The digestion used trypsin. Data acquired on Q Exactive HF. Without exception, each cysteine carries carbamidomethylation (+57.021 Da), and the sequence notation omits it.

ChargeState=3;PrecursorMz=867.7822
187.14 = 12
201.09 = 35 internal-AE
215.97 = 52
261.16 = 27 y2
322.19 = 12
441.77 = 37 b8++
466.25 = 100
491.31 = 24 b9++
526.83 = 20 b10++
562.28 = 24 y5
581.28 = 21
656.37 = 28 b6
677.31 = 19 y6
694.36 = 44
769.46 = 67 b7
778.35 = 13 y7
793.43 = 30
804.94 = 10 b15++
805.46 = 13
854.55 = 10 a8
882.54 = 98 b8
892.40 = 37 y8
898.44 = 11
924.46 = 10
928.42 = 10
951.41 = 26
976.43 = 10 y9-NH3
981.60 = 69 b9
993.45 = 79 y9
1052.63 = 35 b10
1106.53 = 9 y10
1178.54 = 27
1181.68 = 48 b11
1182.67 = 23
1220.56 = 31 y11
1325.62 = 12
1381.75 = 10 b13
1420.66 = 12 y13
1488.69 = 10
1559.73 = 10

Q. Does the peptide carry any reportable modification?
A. None to report.

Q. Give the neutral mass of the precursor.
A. The neutral mass is 2600.325 Da, from (m/z − 1.00728) × 3.

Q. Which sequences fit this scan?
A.
1. RLGLSEIIVAEAENLTNTDSDVNK | firm

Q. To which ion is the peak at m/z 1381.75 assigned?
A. The peak at m/z 1381.75 is assigned to b13, which represents the first 13 residues (RLGLSEIIVAEAE), charge 1+.

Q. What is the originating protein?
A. Endonuclease MutS2 (mutS2, Q8DSD1), residues 490 to 513.

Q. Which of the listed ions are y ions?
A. y2, y5, y6, y7, y8, y9, y10, y11 and y13.

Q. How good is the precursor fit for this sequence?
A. Calculated m/z: 867.7837; error: -1.8 ppm.